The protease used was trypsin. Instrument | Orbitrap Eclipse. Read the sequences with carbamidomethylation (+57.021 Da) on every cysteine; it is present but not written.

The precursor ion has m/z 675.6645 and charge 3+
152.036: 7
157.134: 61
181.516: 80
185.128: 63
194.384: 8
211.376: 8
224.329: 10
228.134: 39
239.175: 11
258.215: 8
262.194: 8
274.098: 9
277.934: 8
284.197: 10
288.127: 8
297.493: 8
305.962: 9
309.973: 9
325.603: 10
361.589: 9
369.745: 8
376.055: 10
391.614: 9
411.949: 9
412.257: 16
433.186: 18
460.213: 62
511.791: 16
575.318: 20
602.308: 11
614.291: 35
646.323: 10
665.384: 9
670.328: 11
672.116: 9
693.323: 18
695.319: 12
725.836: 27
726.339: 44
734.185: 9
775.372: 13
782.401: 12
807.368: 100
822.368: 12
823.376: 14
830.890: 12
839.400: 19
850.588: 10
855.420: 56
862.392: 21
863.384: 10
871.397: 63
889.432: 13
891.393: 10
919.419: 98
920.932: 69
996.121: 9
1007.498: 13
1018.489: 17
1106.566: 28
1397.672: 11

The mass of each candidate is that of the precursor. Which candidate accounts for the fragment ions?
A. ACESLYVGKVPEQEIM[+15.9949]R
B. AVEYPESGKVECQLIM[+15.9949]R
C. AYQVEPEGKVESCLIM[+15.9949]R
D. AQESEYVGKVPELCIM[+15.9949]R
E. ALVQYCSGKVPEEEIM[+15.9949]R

ALVQYCSGKVPEEEIM[+15.9949]R, choice E.

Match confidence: confident, 99%
Marked peaks: [(693.323, "y5"), (919.419, "y7"), (460.213, "y7++"), (1018.489, "y8"), (725.836, "y12++"), (807.368, "y13++"), (871.397, "y14++"), (920.932, "y15++"), (614.291, "y15+++"), (185.128, "b2"), (284.197, "b3"), (412.257, "b4"), (575.318, "b5"), (1007.498, "b9"), (1106.566, "b10"), (602.308, "b11++"), (855.420, "y7-CH4SO"), (775.372, "y13-CH4SO++"), (839.400, "y14-CH4SO++"), (157.134, "a2"), (228.134, "int. VQ"), (433.186, "int. CSGK"), (726.339, "y12++ isotope")]